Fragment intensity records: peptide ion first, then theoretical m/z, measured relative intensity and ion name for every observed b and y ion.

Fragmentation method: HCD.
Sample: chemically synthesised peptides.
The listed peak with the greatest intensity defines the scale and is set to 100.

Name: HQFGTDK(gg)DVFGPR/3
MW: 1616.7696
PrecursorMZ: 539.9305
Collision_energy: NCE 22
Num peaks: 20
175.12 7 y1
266.12 21 b2
272.17 6 y2
329.19 54 y3
413.19 6 b3
464.72 24 b7²⁺
466.75 30 y7²⁺
470.21 6 b4
476.26 100 y4
522.23 43 b8²⁺
524.26 17 y8²⁺
571.26 9 b5
571.76 46 b9²⁺
575.33 43 y5
645.30 18 b10²⁺
673.81 6 b11²⁺
676.83 23 y11²⁺
686.29 27 b6
690.36 51 y6
740.86 11 y12²⁺

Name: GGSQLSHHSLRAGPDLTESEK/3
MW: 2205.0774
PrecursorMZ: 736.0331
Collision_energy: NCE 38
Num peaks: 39
115.05 18 b2
147.11 100 y1
202.08 28 b3
276.16 32 y2
330.14 26 b4
363.19 78 y3
443.22 9 b5
492.23 23 y4
530.26 11 b6
580.80 12 b11²⁺
593.28 30 y5
601.80 4 y11²⁺
644.83 4 b13²⁺
658.35 17 y12²⁺
667.32 30 b7
693.36 18 b14²⁺
701.86 41 y13²⁺
706.36 42 y6
750.87 91 b15²⁺
770.39 77 y14²⁺
804.37 22 b8
807.41 18 b16²⁺
838.92 38 y15²⁺
857.93 18 b17²⁺
882.44 69 y16²⁺
891.41 5 b9
918.44 11 y8
922.46 27 b18²⁺
938.98 27 y17²⁺
965.97 12 b19²⁺
975.46 9 y9
1004.49 9 b10
1030.49 14 b20²⁺
1046.50 12 y10
1160.59 4 b11
1315.69 4 y12
1385.70 3 b14
1402.72 16 y13
1539.78 5 y14

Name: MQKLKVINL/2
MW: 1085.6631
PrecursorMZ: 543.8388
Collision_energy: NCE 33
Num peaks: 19
132.10 26 y1
246.14 76 y2
260.11 96 b2
315.19 1 b5²⁺
359.23 13 y3
364.73 7 b6²⁺
388.20 15 b3
414.29 10 y7²⁺
421.27 11 b7²⁺
458.30 4 y4
478.29 15 b8²⁺
501.29 41 b4
586.39 39 y5
629.38 13 b5
699.48 46 y6
728.45 38 b6
827.57 100 y7
841.53 41 b7
955.63 16 y8

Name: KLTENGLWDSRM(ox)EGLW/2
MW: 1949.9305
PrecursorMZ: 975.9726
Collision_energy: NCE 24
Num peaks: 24
205.10 5 y1
242.19 7 b2
318.18 3 y2
343.23 6 b3
472.28 9 b4
586.32 5 b5
643.34 2 b6
651.28 2 y5
724.35 4 b12²⁺
740.34 2 y12²⁺
756.43 18 b7
788.87 28 b13²⁺
807.38 3 y6
817.39 12 b14²⁺
855.38 8 y14²⁺
873.93 100 b15²⁺
894.41 47 y7
911.93 7 y15²⁺
942.50 12 b8
1009.44 17 y8
1057.53 37 b9
1195.52 15 y9
1365.63 6 y11
1479.67 3 y12

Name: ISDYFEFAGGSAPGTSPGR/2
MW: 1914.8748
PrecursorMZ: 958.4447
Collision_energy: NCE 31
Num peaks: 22
175.12 4 y1
201.12 3 b2
316.15 17 b3
329.19 18 y3
416.23 14 y4
479.21 4 b4
517.27 3 y5
574.29 4 y6
626.28 4 b5
671.35 74 y7
742.38 18 y8
755.32 5 b6
829.42 15 y9
886.44 26 y10
902.39 3 b7
943.46 100 y11
973.43 3 b8
1014.50 72 y12
1161.56 57 y13
1290.61 38 y14
1437.68 18 y15
1600.74 1 y16

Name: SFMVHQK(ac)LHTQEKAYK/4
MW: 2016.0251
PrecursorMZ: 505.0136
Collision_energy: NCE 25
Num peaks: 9
147.11 1 y1
235.11 11 b2
518.28 12 y12³⁺
551.30 17 y13³⁺
594.98 100 y14³⁺
638.35 3 y5
644.00 18 y15³⁺
708.39 4 y11²⁺
776.92 4 y12²⁺

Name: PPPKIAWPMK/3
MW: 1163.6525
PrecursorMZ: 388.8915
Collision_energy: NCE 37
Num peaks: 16
147.11 54 y1
188.11 3 y3²⁺
195.11 16 b2
278.15 35 y2
302.69 3 b6²⁺
375.21 100 y3
395.73 9 b7²⁺
420.26 10 b4
485.78 6 y8²⁺
533.34 4 b5
561.29 15 y4
604.38 11 b6
632.32 8 y5
745.41 11 y6
873.50 9 y7
970.55 6 y8

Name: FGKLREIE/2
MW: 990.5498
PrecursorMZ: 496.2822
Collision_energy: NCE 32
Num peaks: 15
148.06 32 y1
205.10 12 b2
261.14 6 y2
301.69 3 b5²⁺
333.19 4 b3
366.21 26 b6²⁺
394.24 37 y6²⁺
422.75 90 y7²⁺
446.28 6 b4
546.29 28 y4
602.38 5 b5
659.37 96 y5
731.42 19 b6
787.47 33 y6
844.49 100 y7

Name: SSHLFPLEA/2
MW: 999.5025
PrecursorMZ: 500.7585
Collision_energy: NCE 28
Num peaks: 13
219.10 24 y2
312.13 15 b3
332.18 2 y3
335.17 80 b6²⁺
391.71 22 b7²⁺
425.21 47 b4
429.23 20 y4
456.23 31 b8²⁺
572.28 100 b5
576.30 2 y5
669.34 28 b6
782.42 86 b7
911.46 20 b8